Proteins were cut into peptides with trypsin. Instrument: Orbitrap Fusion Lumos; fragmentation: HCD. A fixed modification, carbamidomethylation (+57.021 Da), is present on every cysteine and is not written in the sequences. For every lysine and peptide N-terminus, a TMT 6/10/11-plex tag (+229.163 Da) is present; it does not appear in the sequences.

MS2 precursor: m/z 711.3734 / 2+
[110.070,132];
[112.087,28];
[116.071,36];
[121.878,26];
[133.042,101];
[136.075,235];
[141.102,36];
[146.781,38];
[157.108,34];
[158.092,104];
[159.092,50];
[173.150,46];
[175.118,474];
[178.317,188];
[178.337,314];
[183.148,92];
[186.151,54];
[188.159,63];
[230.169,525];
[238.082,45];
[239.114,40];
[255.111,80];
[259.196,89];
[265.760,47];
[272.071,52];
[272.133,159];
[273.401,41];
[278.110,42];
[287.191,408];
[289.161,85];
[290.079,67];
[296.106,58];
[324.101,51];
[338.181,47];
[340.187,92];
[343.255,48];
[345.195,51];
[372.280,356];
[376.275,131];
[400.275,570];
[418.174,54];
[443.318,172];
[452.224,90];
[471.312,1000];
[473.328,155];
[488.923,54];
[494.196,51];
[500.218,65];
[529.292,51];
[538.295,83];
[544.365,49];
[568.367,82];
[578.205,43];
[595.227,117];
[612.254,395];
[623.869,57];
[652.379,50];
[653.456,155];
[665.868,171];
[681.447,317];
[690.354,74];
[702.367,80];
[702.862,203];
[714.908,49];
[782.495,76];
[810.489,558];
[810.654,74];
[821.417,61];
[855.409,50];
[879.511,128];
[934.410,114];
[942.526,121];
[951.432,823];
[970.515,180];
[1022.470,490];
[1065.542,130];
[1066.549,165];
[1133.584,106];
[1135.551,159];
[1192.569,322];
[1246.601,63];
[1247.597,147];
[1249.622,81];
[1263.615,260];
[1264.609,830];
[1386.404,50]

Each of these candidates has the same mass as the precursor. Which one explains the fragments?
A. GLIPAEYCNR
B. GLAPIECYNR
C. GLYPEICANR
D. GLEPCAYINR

B
The b and y ion matches total 10 for A, 15 for B, 7 for C and 7 for D.

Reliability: very strong
Peak labels: 175.118 (y1 +R); 289.161 (y2 +N); 452.224 (y3 +Y); 612.254 (y4 +C); 951.432 (y7 +PIE); 1022.470 (y8 +A); 1135.551 (y9 +L); 287.191 (b1 +G); 400.275 (b2 +L); 471.312 (b3 +A); 568.367 (b4 +P); 681.447 (b5 +I); 810.489 (b6 +E); 970.515 (b7 +C); 1133.584 (b8 +Y); 157.108 (y1-H2O); 158.092 (y1-NH3); 272.133 (y2-NH3); 595.227 (y4-NH3); 934.410 (y7-NH3); 259.196 (a1); 372.280 (a2); 443.318 (a3); 653.456 (a5); 782.495 (a6); 942.526 (a7); 702.367 (parent-H2O^2+); 702.862 (parent-NH3^2+); 272.071 (EC-H2O internal); 290.079 (EC internal); 296.106 (CY-CO internal); 324.101 (CY internal); 340.187 (PIE internal); 500.218 (PIEC internal); 112.087 (immonium R-NH3); 133.042 (immonium C(cam)); 136.075 (immonium Y); 230.169 (tag ion)